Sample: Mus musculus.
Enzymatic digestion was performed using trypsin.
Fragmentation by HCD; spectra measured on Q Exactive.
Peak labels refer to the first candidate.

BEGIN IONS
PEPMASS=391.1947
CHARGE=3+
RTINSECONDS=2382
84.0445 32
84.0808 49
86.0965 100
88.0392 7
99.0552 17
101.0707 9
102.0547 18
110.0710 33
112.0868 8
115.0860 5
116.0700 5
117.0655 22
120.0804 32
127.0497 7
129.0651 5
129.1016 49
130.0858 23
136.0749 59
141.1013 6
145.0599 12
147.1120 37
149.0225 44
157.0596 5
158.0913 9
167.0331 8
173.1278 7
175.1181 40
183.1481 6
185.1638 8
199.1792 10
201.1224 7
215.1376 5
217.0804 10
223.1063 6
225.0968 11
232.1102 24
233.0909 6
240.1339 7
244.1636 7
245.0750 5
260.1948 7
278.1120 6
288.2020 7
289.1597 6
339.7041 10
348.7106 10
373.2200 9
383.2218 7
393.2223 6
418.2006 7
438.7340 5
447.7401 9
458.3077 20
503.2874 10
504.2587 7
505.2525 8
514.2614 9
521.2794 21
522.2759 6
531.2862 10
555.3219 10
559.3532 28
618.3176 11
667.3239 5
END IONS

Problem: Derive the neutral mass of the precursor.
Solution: 1170.562 Da, calculated as (m/z − 1.00728) × 3.

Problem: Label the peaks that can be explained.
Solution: y1 at 175.1181, y2 at 288.2020, y4 at 458.3077, y5 at 559.3532, y6^2 at 348.7106, y9^2 at 514.2614, b2 at 145.0599, y1-17 at 158.0913, y6-18^2 at 339.7041, y7-18^2 at 383.2218, y8-18^2 at 447.7401, y9-18^2 at 505.2525, b2-18 at 127.0497, a2 at 117.0655, immonium E-18 at 84.0445, immonium L/I at 86.0965, immonium D at 88.0392, immonium E at 102.0547, immonium H at 110.0710, immonium R-17 at 112.0868

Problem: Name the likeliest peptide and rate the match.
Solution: GSDESHTGILR (prob. 99%)

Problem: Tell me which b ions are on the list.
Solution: b2.

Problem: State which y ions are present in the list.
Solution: y1, y2, y4, y5, y6 and y9.